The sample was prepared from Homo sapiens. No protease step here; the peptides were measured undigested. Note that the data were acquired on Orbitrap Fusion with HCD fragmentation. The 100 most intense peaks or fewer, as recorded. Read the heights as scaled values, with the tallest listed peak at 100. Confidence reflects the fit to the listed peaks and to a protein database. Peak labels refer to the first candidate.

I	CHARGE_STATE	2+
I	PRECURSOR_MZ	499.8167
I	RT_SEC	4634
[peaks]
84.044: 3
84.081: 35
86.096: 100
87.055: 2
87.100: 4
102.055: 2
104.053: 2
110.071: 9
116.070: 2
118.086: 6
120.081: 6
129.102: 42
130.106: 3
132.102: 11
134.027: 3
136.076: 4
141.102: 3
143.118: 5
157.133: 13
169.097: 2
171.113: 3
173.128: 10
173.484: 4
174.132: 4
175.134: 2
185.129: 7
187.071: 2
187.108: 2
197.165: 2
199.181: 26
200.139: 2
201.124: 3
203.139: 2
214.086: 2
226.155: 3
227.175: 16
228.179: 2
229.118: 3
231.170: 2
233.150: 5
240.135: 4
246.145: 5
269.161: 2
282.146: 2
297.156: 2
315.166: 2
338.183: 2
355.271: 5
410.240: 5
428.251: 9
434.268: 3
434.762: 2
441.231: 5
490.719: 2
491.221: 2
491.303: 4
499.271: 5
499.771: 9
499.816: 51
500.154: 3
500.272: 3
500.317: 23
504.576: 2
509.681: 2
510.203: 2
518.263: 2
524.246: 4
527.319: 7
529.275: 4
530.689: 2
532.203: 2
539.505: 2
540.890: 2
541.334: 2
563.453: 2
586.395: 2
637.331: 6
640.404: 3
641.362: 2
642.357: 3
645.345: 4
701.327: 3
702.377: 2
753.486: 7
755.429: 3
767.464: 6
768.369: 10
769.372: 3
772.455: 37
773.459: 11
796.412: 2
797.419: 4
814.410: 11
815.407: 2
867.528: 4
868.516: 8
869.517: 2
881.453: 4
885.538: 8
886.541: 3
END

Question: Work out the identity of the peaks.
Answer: 132.10 y1 +L; 246.15 y2 +N; 586.40 y5 +KLV; 772.46 y7 +GE; 885.54 y8 +L; 227.18 b2 +IL; 541.33 b5 +GEK; 753.49 b7 +LV; 867.53 b8 +N; 434.27 b8^2; 229.12 y2-NH3; 755.43 y7-NH3; 868.52 y8-NH3; 434.76 y8-NH3^2; 199.18 a2; 491.30 precursor-NH3^2; 499.82 precursor^2; 143.12 internal LG-CO; 171.11 internal LG; 187.07 internal GE; 297.16 internal GEK-H2O; 315.17 internal GEK; 428.25 internal LGEK; 84.04 immonium E-H2O; 84.08 immonium K-NH3; 86.10 immonium L/I; 87.06 immonium N; 102.06 immonium E; 87.10 immonium L/I+i; 228.18 b2+i; 500.32 precursor^2+i; 773.46 y7+i; 869.52 y8-NH3+i; 886.54 y8+i

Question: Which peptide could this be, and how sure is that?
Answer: ILGEKLVNL
Est. probability: 98%

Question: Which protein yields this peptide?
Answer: E3 ubiquitin-protein ligase listerin (LTN1, O94822), residues 740 to 748.

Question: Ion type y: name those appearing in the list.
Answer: y1, y2, y5, y7 and y8.